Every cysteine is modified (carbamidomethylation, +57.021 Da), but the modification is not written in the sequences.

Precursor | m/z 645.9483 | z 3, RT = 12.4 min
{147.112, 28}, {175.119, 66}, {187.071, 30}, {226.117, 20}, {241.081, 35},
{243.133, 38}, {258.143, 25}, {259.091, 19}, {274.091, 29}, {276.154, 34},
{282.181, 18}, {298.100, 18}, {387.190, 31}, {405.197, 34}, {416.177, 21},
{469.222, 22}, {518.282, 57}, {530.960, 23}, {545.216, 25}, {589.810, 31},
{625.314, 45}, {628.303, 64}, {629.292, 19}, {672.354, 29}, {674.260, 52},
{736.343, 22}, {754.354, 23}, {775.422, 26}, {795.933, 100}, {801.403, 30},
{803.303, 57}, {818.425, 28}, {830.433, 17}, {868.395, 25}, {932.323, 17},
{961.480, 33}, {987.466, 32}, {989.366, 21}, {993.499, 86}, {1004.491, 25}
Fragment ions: 147.112 -> y(1), 276.154 -> y(2), 405.197 -> y(3), 518.282 -> y(4), 818.425 -> y(6), 1004.491 -> y(8), 416.177 -> b(4), 545.216 -> b(5), 674.260 -> b(6), 803.303 -> b(7), 989.366 -> b(9), 258.143 -> y(2)-H2O, 387.190 -> y(3)-H2O, 672.354 -> y(5)-NH3, 801.403 -> y(6)-NH3, 987.466 -> y(8)-NH3, 226.117 -> b(2)-H2O, 187.071 -> EG internal, 241.081 -> EE-H2O internal, 243.133 -> LE internal, 259.091 -> EE internal
Top candidate: DKGDEEEEGEEK[Carbamyl]LEEK
Confidence: 90%
Modified residues: carbamylation on K12; Theoretical neutral mass: 1934.8229 Da; Precursor mass error: +0.1 ppm; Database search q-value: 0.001; Residues the ladder does not order: D1-D4, E11-K12

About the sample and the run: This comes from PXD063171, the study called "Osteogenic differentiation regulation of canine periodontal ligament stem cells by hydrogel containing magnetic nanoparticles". organism=Canis lupus lupus. Experimental condition: material: periodontal ligament stem cells. Proteolysis was carried out with trypsin. Instrument for these spectra: Q Exactive.